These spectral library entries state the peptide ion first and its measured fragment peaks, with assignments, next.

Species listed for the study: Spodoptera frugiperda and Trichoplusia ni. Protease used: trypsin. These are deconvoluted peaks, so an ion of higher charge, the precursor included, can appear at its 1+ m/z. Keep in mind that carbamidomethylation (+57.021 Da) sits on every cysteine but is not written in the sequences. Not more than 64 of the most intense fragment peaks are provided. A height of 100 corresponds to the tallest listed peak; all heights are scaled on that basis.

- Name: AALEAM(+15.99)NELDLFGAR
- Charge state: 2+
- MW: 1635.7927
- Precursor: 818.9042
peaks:
ion at 120.08, 4 (immonium F); ion at 143.08, 9 (b2); ion at 168.28, 4; ion at 169.14, 4; ion at 175.12, 17 (y1); ion at 178.24, 18; ion at 185.13, 8 (internal AL); ion at 202.01, 5;
ion at 211.14, 9; ion at 212.33, 5; ion at 243.13, 19 (internal LE); ion at 256.16, 30 (b3); ion at 298.15, 6; ion at 303.18, 33 (y3); ion at 314.17, 17 (internal ALE); ion at 385.21, 15 (b4);
ion at 450.25, 28 (y4); ion at 456.24, 6 (b5); ion at 563.33, 54 (y5); ion at 678.36, 40 (y6); ion at 753.33, 5; ion at 791.44, 62 (y7); ion at 813.31, 5; ion at 920.48, 27 (y8);
ion at 1017.49, 8 (y9-NH3); ion at 1034.53, 100 (y9); ion at 1117.56, 68 (y10-CH4SO); ion at 1181.57, 10 (y10); ion at 1188.61, 98 (y11-CH4SO); ion at 1252.60, 54 (y11); ion at 1317.65, 18 (y12-CH4SO); ion at 1381.64, 8 (y12)
END
Chance of being right: 0.99

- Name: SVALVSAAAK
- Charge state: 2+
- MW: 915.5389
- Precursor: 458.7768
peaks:
ion at 120.08, 2; ion at 126.95, 2; ion at 129.10, 13 (y1-H2O); ion at 130.09, 3 (y1-NH3); ion at 136.08, 10; ion at 147.11, 12 (y1); ion at 147.39, 3; ion at 147.39, 4;
ion at 149.04, 2; ion at 157.10, 2; ion at 157.13, 44 (internal AL-CO); ion at 159.11, 100 (a2); ion at 175.12, 20; ion at 183.15, 2; ion at 185.13, 20 (internal AL); ion at 185.16, 5 (internal LV-CO);
ion at 187.11, 36 (b2); ion at 201.12, 5 (y2-NH3); ion at 213.16, 13 (internal LV); ion at 218.15, 5 (y2); ion at 227.10, 3; ion at 230.11, 3 (internal SAA); ion at 232.14, 3; ion at 238.46, 3;
ion at 239.09, 4; ion at 246.18, 18; ion at 248.12, 3; ion at 258.14, 19 (b3); ion at 284.20, 3 (internal VAL); ion at 289.19, 10 (y3); ion at 299.06, 6; ion at 311.17, 3;
ion at 360.23, 4; ion at 361.22, 4; ion at 385.22, 5; ion at 447.25, 28 (y5); ion at 468.27, 3; ion at 514.26, 5; ion at 546.33, 39 (y6); ion at 559.32, 3;
ion at 574.28, 4; ion at 575.28, 5; ion at 615.27, 4; ion at 631.29, 10; ion at 632.30, 36; ion at 659.41, 16 (y7); ion at 730.45, 56 (y8); ion at 731.37, 32;
ion at 731.47, 11; ion at 738.43, 4
END
Chance of being right: 0.99

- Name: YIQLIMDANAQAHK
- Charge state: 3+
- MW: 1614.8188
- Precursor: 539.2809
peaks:
ion at 120.08, 6; ion at 136.08, 83 (immonium Y); ion at 147.11, 3 (y1); ion at 175.12, 5; ion at 178.21, 5; ion at 193.10, 54; ion at 197.13, 7; ion at 199.18, 14 (internal LI-CO);
ion at 201.12, 2; ion at 209.10, 2 (internal AH); ion at 214.16, 20 (internal IQ-CO); ion at 217.14, 8 (internal IM-CO); ion at 221.09, 16; ion at 224.14, 6; ion at 227.18, 7 (internal LI); ion at 242.15, 25 (internal IQ);
ion at 245.13, 2 (internal IM); ion at 249.13, 2; ion at 249.16, 74 (a2); ion at 250.12, 10; ion at 277.16, 14 (b2); ion at 278.11, 6; ion at 284.17, 10 (y2); ion at 299.06, 6;
ion at 300.06, 8; ion at 301.06, 17; ion at 305.16, 2; ion at 322.19, 6; ion at 335.14, 11; ion at 337.23, 3; ion at 338.21, 11; ion at 355.24, 7 (internal IQL);
ion at 405.21, 18 (b3); ion at 412.19, 3; ion at 418.04, 7; ion at 466.24, 3 (y4-NH3); ion at 483.27, 8 (y4); ion at 484.72, 2; ion at 492.29, 29; ion at 506.11, 3;
ion at 518.30, 6 (b4); ion at 530.26, 2; ion at 549.78, 6 (y10^2); ion at 554.30, 13 (y5); ion at 579.33, 71; ion at 583.29, 2; ion at 651.32, 4 (y6-NH3); ion at 668.35, 16 (y6);
ion at 670.35, 7 (y12^2); ion at 722.36, 2 (y7-NH3); ion at 739.39, 25 (y7); ion at 742.39, 54; ion at 753.38, 3; ion at 837.39, 3 (y8-NH3); ion at 839.40, 25; ion at 854.41, 60 (y8);
ion at 856.43, 80; ion at 967.45, 3 (y9-H2O); ion at 968.43, 2 (y9-NH3); ion at 985.45, 100 (y9); ion at 1081.50, 2 (y10-NH3); ion at 1098.54, 35 (y10); ion at 1211.62, 6 (y11); ion at 1321.66, 43 (y12-H2O)
END
Chance of being right: 0.99

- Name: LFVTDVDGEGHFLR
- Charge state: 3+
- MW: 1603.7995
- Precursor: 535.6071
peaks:
ion at 120.08, 31 (immonium F); ion at 128.11, 3; ion at 149.04, 5; ion at 167.06, 9; ion at 171.08, 2; ion at 173.13, 7 (internal VT-CO); ion at 175.12, 6 (y1); ion at 183.11, 2 (internal VT-H2O);
ion at 187.11, 8 (internal DV-CO); ion at 189.09, 3 (internal TD-CO); ion at 201.12, 7 (internal VT); ion at 215.10, 4 (internal DV); ion at 217.08, 13 (internal TD); ion at 219.15, 10 (internal FV-CO); ion at 223.06, 3; ion at 233.17, 56 (a2);
ion at 239.09, 7; ion at 247.14, 4 (internal FV); ion at 261.16, 36 (b2); ion at 281.05, 4; ion at 286.67, 1 (y4^2); ion at 288.20, 5 (y2); ion at 297.08, 2; ion at 298.14, 8 (internal VTD-H2O);
ion at 299.06, 83; ion at 315.18, 2 (y5^2); ion at 316.15, 15 (internal VTD); ion at 330.13, 2 (internal DVD); ion at 344.98, 4; ion at 348.19, 2 (internal FVT); ion at 359.03, 11; ion at 360.23, 2 (b3);
ion at 387.22, 3; ion at 415.04, 31; ion at 431.18, 4 (internal TDVD); ion at 435.27, 10 (y3); ion at 463.22, 2 (internal FVTD); ion at 471.29, 6; ion at 503.11, 17; ion at 519.14, 2;
ion at 530.25, 1; ion at 572.33, 5 (y4); ion at 572.77, 14 (y10^2); ion at 573.26, 6; ion at 617.87, 1; ion at 629.35, 28 (y5); ion at 758.39, 8 (y6); ion at 783.33, 1;
ion at 811.33, 2; ion at 815.42, 64 (y7); ion at 912.43, 3 (y8-H2O); ion at 913.42, 3 (y8-NH3); ion at 930.44, 100 (y8); ion at 1011.50, 4 (y9-H2O); ion at 1029.51, 49 (y9); ion at 1126.52, 2;
ion at 1126.53, 2 (y10-H2O); ion at 1144.54, 40 (y10); ion at 1227.57, 9 (y11-H2O); ion at 1245.59, 75 (y11); ion at 1255.58, 4; ion at 1326.65, 6 (y12-H2O); ion at 1344.66, 20 (y12); ion at 1491.73, 4 (y13)
END
Chance of being right: 0.99

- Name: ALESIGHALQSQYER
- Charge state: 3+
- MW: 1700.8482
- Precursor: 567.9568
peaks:
ion at 136.08, 9 (immonium Y); ion at 157.13, 85 (a2); ion at 175.12, 8 (y1); ion at 183.15, 10; ion at 185.13, 33 (b2); ion at 195.09, 8 (internal GH); ion at 289.19, 6; ion at 305.18, 8;
ion at 366.15, 19; ion at 395.20, 5 (internal SIGH); ion at 463.20, 12; ion at 466.25, 6; ion at 467.23, 14 (y3); ion at 473.31, 8; ion at 496.25, 6; ion at 506.24, 9;
ion at 524.25, 10; ion at 534.25, 13; ion at 546.94, 12; ion at 578.27, 8; ion at 596.29, 6; ion at 598.27, 17; ion at 603.37, 8; ion at 614.33, 12;
ion at 626.27, 21; ion at 647.34, 33; ion at 682.32, 41 (y5); ion at 689.38, 6; ion at 690.36, 10 (b7-H2O); ion at 708.37, 10 (b7); ion at 729.84, 5; ion at 739.35, 19;
ion at 740.37, 10; ion at 746.41, 18; ion at 760.37, 12; ion at 776.42, 49; ion at 810.37, 40 (y6); ion at 817.44, 20; ion at 818.43, 7; ion at 866.41, 19;
ion at 886.39, 15; ion at 890.50, 6; ion at 900.48, 12; ion at 923.46, 63 (y7); ion at 964.48, 17; ion at 986.55, 13; ion at 986.56, 6; ion at 994.50, 86 (y8);
ion at 995.45, 37; ion at 1064.48, 69; ion at 1082.49, 73; ion at 1131.56, 51 (y9); ion at 1153.55, 38; ion at 1163.55, 70; ion at 1181.56, 35; ion at 1188.57, 80 (y10);
ion at 1280.62, 31; ion at 1301.66, 14 (y11); ion at 1370.68, 11 (y12-H2O); ion at 1388.69, 63 (y12); ion at 1482.71, 11; ion at 1499.73, 87 (y13-H2O); ion at 1517.74, 100 (y13); ion at 1630.83, 9 (y14)
END
Chance of being right: 0.99